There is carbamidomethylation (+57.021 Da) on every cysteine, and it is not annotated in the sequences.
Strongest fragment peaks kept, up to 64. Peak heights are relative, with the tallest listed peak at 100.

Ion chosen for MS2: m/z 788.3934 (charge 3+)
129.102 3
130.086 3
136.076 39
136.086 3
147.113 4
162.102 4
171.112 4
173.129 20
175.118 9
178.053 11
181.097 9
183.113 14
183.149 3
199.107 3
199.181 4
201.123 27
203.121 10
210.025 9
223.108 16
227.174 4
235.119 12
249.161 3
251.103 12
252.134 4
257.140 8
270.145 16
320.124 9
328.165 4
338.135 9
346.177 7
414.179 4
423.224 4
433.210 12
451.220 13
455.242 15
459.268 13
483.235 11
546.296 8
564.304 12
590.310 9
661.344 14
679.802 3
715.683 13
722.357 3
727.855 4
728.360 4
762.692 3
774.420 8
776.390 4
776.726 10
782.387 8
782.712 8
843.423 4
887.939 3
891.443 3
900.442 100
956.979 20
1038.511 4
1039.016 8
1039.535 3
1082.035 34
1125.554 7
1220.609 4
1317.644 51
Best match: LSSYLPTFHPTSEELAMGNIR - 99%
Modifications: none | Elemental formula: C105H163N27O33S | Share of listed intensity explained: 80% | Cleavages seen: 13 of 20 | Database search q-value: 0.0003 | Protein match: Small COPII coat GTPase SAR1A (sarA, Q559R0) | Location: 45-65 | Species: Dictyostelium discoideum | Precursor neutral mass: 2362.158 Da | Residues the ladder does not order: S3-Y4, T7-F8, T11-E14, L15-A16, G18-N19
Annotation:
175.118	y1
459.268	y4
590.310	y5
774.420	y7
1220.609	y11
1317.644	y12
727.855	y13++
900.442	y16++
956.979	y17++
1082.035	y19++
1125.554	y20++
201.123	b2
451.220	b4
564.304	b5
661.344	b6
1038.511	b19++
891.443	y16-H2O++
183.113	b2-H2O
270.145	b3-H2O
433.210	b4-H2O
546.296	b5-H2O
173.129	a2
423.224	a4
782.387	p-H2O+++
782.712	p-NH3+++
171.112	int(PT-CO)
181.097	int(PT-H2O)
199.107	int(PT)
223.108	int(SY-CO)
235.119	int(HP)
251.103	int(SY)
320.124	int(SSY-H2O)
328.165	int(PTF-H2O)
338.135	int(SSY)
346.177	int(PTF)
483.235	int(PTFH)
136.076	imm(Y)
728.360	y13++ M+1
1039.016	b19++ M+1

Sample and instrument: The sample is from Dictyostelium discoideum. Recorded for this sample: strain: AX3; genotype: wild type; treatment: immunoprecipitation with anti-O-Ser-fucose antibody; extract: anti-FOS immunoprecipitate. Enzyme: trypsin. The mass spectrometer used was Q Exactive Plus, with HCD as the fragmentation method.